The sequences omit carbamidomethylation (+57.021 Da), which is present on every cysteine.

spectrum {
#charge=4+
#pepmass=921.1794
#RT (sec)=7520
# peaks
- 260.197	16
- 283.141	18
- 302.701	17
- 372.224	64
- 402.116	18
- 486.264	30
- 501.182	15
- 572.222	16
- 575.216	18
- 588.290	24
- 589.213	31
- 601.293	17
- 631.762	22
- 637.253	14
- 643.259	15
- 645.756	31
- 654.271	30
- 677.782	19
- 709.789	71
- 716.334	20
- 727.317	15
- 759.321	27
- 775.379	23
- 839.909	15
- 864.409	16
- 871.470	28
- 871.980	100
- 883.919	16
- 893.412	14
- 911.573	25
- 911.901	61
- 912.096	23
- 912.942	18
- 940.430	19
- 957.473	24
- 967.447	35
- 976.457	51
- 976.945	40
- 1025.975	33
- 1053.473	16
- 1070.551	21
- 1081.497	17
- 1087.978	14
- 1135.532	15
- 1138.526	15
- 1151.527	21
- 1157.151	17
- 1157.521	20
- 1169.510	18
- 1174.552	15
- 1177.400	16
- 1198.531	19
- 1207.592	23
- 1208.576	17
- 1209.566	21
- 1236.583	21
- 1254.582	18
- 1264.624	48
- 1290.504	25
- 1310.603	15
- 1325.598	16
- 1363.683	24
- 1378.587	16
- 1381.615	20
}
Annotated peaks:
372.22	y3 +PQK
486.26	y4 +N
601.29	y5 +D
716.33	y6 +D
957.47	y8 +QL
1070.55	y9 +L
1207.59	y10 +H
1264.62	y11 +G
1363.68	y12 +V
775.38	y14++ +GE
839.91	y15++ +E
976.46	y18++ +EGS
1025.98	y19++ +V
940.43	y8-NH3
967.45	y18-H2O++
1081.50	y20-NH3++
283.14	internal PQG
Candidates:
1) LPQGMGHTTCCFLQVEGSEGEVGHLQLDDNPQK (0.90)
PTMs: only the fixed ones | Molecular formula: C154H241N45O54S3 | Calculated monoisotopic mass: 3680.6658 Da | Precursor mass error: +6.2 ppm | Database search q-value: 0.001 | Organism: Caenorhabditis elegans | Cleavage: one end was not made by the enzyme | Residues whose order the peaks leave open: L1-Q14, E16-S18, G20-E21, Q26-L27, P31-K33

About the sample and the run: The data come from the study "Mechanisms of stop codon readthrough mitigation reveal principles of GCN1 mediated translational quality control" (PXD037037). The study covers Caenorhabditis elegans and Homo sapiens. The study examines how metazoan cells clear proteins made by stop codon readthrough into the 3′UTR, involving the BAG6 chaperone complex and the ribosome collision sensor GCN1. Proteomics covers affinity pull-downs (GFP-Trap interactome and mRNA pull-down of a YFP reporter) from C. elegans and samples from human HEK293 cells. Digestion: trypsin. These are HCD spectra acquired on Q Exactive HF.